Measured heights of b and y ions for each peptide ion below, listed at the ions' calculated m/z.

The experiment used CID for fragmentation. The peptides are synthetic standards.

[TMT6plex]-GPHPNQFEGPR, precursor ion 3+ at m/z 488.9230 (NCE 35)
175.1190 20 y1
261.1553 50 b3++
272.1717 20 y2
287.1917 60 b1
329.1932 220 y3
367.1850 130 y6++
384.2444 40 b2
430.7325 110 b6++
458.2358 100 y4
472.7329 539 y8++
504.2667 30 b7++
521.3033 999 b3
568.7880 180 b8++
597.2987 20 b9++
605.3042 160 y5
645.8251 20 b10++
732.3990 10 b5
733.3628 150 y6
847.4057 90 y7
944.4584 40 y8

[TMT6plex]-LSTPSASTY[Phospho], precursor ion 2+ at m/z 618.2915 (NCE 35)
262.0475 40 y1
343.2543 30 b1
363.0952 579 y2
430.2863 50 b2
450.1272 609 y3
521.1643 170 y4
531.3340 350 b3
608.1964 60 y5
628.3867 10 b4
705.2491 310 y6
715.4188 160 b5
786.4559 999 b6
806.2968 20 y7
873.4879 599 b7
893.3288 10 y8
974.5356 40 b8

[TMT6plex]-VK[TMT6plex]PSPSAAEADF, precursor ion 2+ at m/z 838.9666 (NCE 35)
329.2386 40 b1
527.8367 80 b6++
563.3552 130 b7++
598.8738 190 b8++
623.2672 10 y6
663.3951 559 b9++
674.8510 10 y11++
686.4965 150 b2
698.9136 340 b10++
710.2991 10 y7
756.4271 999 b11++
783.5493 30 b3
807.3519 689 y8
870.5813 40 b4
991.4367 80 y10
1054.6661 20 b6
1125.7032 30 b7
1196.7404 30 b8
1325.7830 10 b9
1348.6946 40 y11
1396.8201 10 b10

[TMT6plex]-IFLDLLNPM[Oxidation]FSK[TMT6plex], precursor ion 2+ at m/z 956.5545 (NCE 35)
343.2543 160 b1
376.2757 60 y1
463.3078 110 y2
490.3227 140 b2
603.4067 150 b3
610.3762 100 y3
718.4337 999 b4
757.4116 30 y4
831.5178 390 b5
854.4644 699 y5
944.6018 400 b6
968.5073 290 y6
1058.6448 789 b7
1081.5913 230 y7
1155.6975 20 b8
1194.6754 460 y8
1302.7329 30 b9
1309.7024 130 y9
1422.7864 70 y10
1449.8013 50 b10
1536.8334 60 b11
1569.8549 190 y11

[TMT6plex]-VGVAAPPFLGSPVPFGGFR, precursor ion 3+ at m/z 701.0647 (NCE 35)
322.1874 20 y2
329.2386 20 b1
340.6794 110 y6++
379.2088 10 y3
386.2601 20 b2
436.2303 60 y4
438.7400 120 y8++
482.2560 70 y9++
485.3285 70 b3
510.7667 80 y10++
556.3656 130 b4
567.3087 50 y11++
583.2987 70 y5
627.4027 999 b5
640.8430 20 y12++
680.3515 839 y6
689.3693 130 y13++
724.4555 40 b6
737.8957 370 y14++
779.4199 40 y7
808.9328 30 y16++
821.5082 10 b7
858.4670 10 y17++
876.4727 559 y8
963.5047 100 y9
968.5767 260 b8
1020.5261 330 y10
1081.6608 120 b9
1133.6102 10 y11
1138.6823 30 b10
1225.7142 130 b11
1421.8354 20 b13

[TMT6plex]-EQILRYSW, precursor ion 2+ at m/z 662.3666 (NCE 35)
205.0972 71 y1
292.1292 178 y2
359.2128 321 b1
435.2740 999 b5++
487.2714 464 b2
516.8056 250 b6++
560.3217 892 b7++
600.3555 714 b3
611.2936 178 y4
713.4395 428 b4
724.3777 214 y5
837.4617 214 y6
869.5406 71 b5
965.5203 500 y7
1119.6360 36 b7